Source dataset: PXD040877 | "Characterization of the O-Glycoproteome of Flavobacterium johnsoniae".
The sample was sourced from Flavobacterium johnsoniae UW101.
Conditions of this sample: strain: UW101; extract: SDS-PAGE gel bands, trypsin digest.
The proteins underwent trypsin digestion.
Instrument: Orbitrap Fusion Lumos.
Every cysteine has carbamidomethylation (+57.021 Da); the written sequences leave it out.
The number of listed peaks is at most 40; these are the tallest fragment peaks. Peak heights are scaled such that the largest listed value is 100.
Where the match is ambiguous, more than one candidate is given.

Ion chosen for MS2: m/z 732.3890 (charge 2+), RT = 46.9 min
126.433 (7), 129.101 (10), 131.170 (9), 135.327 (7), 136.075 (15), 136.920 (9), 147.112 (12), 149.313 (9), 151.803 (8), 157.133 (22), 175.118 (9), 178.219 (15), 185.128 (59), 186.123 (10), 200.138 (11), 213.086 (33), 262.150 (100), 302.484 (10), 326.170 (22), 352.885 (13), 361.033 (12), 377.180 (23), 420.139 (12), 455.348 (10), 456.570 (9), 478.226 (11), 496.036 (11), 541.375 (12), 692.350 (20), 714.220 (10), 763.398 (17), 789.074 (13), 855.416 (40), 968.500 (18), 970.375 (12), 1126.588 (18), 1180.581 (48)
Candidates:
1. LAVPDLYTLTN(deam)SR (prob. 99%)
Mods: deamidation on N11
Monoisotopic mass: 1462.7668 Da
Error: -2.3 ppm
Matched intensity: 61%
Protein: SusC-like TonB-dependent receptor (Fjoh_4500, A5FBC3)
Residues: 568-580
Stretches of unproven order: L1-A2, P4-D5, T8-L9
Fragment matches: 136.075 is immonium Y; 157.133 is a2; 175.118 is y1; 185.128 is b2; 213.086 is int(PD); 262.150 is y2; 326.170 is int(PDL); 377.180 is y3; 478.226 is y4; 692.350 is y6; 855.416 is y7; 968.500 is y8; 1180.581 is y10